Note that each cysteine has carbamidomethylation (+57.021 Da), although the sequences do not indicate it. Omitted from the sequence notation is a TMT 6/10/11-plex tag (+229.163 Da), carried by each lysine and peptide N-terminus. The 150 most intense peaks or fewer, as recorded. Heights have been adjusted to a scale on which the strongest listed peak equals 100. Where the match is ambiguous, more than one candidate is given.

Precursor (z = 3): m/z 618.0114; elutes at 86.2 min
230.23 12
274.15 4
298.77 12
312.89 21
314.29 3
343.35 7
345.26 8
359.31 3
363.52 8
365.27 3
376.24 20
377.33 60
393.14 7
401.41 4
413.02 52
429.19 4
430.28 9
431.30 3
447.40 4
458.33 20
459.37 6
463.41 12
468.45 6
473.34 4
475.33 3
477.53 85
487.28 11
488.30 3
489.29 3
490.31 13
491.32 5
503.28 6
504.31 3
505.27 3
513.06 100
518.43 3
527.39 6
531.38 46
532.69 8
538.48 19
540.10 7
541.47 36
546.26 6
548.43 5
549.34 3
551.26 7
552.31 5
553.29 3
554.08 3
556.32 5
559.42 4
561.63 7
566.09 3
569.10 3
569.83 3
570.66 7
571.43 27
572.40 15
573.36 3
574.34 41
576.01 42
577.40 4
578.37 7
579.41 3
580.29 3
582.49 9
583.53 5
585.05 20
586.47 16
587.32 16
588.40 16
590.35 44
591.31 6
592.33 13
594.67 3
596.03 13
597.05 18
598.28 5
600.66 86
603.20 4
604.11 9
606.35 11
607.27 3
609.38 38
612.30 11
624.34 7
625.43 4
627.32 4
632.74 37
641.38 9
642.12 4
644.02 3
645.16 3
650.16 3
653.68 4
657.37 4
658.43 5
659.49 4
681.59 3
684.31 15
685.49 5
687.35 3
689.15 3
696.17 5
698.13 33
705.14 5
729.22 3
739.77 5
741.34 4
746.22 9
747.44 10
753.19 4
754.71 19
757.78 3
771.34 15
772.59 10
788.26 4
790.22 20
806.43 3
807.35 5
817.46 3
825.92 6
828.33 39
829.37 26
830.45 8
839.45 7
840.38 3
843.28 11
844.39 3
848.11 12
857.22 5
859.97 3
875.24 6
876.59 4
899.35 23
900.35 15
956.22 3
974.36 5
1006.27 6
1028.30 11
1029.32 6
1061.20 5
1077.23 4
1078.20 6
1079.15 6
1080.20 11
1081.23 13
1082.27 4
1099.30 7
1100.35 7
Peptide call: EAGHEAEAGSLLLAVR
Confidence: 0.99
Other contenders: none
Modifications: only the fixed ones
Monoisotopic mass: 1851.0053 Da
Error: +3.8 ppm
Backbone bonds with an ion: 14 of 15
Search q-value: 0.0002
From protein: NBAS subunit of NRZ tethering complex (NBAS, A2RRP1)
Position in protein: 2336-2351
Precursor neutral mass: 1851.012 Da
Residues whose order the peaks leave open: V15-R16
Peak identities: y_2 (274.15); b_4^2 (312.89); y_3 (345.26); b_5^2 (377.33); b_6^2 (413.02); b_2 (430.28); b_2 isotope (431.30); y_4 (458.33); y_4 isotope (459.37); b_7^2 (477.53); b_3 (487.28); b_3 isotope (488.30); b_8^2 (513.06); b_9^2 (541.47); y_5 (571.43); b_10^2 (585.05); p-18^3 (612.30); b_4 (624.34); b_11^2 (641.38); y_6 (684.31); y_6 isotope (685.49); b_12^2 (698.13); y_15^2 (747.44); b_13^2 (754.71); y_7 (771.34); b_14^2 (790.22); y_8 (828.33); y_8 isotope (829.37); y_9 (899.35); y_9 isotope (900.35)

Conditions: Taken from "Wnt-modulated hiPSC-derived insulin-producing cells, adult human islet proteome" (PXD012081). The sample under study is from Homo sapiens. Conditions of this sample: run type: fraction series; material: hiPSC-derived pancreatic endocrine cells and adult pancreatic islets (mixed in TMT pool); extract: basic pH reversed-phase peptide fraction. Proteolytic enzyme: trypsin. Which instrument and fragmentation? Orbitrap Fusion and CID. MS2 resolution: low (0.5 m/z tolerance).